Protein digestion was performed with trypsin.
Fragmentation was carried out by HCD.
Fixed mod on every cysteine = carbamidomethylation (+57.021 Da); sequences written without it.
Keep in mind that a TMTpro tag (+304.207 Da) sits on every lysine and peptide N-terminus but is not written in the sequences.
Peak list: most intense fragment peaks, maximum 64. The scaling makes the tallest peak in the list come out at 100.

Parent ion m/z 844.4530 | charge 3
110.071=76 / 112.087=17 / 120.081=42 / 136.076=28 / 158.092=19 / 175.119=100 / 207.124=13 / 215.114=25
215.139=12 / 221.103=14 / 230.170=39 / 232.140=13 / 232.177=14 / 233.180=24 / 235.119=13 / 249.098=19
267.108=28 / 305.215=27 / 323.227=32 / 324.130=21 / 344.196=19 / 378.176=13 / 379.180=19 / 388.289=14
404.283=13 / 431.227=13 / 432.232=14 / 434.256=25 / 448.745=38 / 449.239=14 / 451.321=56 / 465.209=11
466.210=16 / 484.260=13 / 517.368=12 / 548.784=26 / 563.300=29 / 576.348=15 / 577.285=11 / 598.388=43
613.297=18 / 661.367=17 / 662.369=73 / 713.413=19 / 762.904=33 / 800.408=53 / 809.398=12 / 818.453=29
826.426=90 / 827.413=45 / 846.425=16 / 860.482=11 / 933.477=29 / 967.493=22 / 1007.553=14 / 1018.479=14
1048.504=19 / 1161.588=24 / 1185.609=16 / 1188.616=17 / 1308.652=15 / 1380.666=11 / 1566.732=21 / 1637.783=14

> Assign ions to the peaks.
451.321 → y1 +K
598.388 → y2 +F
713.413 → y3 +D
860.482 → y4 +F
1007.553 → y5 +F
1380.666 → y8 +EED
434.256 → b1 +E
576.348 → b5++
762.904 → b8++ +EED
967.493 → b11++ +FFD
120.081 → F immonium
305.215 → intact tag

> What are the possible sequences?
EGLKDEEDFFDFK, probability 99%

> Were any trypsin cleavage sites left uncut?
Number missed: 1, directly after K4.

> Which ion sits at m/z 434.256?
The annotation at m/z 434.256 is b1, which stands for the first residue (E), charge 1+.

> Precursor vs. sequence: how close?
Taking 844.4544 as the calculated m/z, the error equals -1.6 ppm.